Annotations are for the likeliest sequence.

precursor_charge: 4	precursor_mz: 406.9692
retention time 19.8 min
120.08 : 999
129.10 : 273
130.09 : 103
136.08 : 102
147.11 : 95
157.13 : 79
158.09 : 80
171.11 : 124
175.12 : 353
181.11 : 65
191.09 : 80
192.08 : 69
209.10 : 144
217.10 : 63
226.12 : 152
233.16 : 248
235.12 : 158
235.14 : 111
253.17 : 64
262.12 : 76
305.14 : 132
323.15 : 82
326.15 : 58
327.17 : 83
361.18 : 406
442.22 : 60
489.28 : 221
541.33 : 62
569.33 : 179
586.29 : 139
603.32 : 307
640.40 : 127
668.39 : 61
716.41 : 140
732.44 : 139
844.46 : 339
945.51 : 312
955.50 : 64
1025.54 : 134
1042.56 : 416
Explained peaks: y1+ +R = 175.12; y3+ +GE = 361.18; y4+ +K = 489.28; y5+ +N = 603.32; y6+ +L = 716.41; y8+ +GA = 844.46; y9+ +T = 945.51; y10+ +P = 1042.56; y1-NH3+ = 158.09; y5-NH3+ = 586.29; y10-NH3+ = 1025.54; a2+ = 233.16; int. AH-CO = 181.11; int. AH = 209.10; int. HP = 235.12; int. FN = 262.12; int. NAH = 323.15; int. PTGA = 327.17; imm F = 120.08
Proposed peptides:
1. LFNAHPTGALNKGER (confidence 99%)
Modifications: none; Precursor error: -0.3 ppm; Share of listed intensity explained: 68%; Bonds covered: 8 of 14; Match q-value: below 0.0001; Protein: succinate dehydrogenase (BG04_1714, A0A0B6AAH0); Organism: Priestia megaterium; Measured neutral mass: 1623.848 Da

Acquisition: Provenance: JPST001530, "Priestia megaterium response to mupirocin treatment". The sample under study is from Priestia megaterium NBRC 15308 = ATCC 14581. Sample conditions: strain: NBRC 15308 (ATCC 14581). enzyme=trypsin. The experiment used Q Exactive as its mass spectrometer.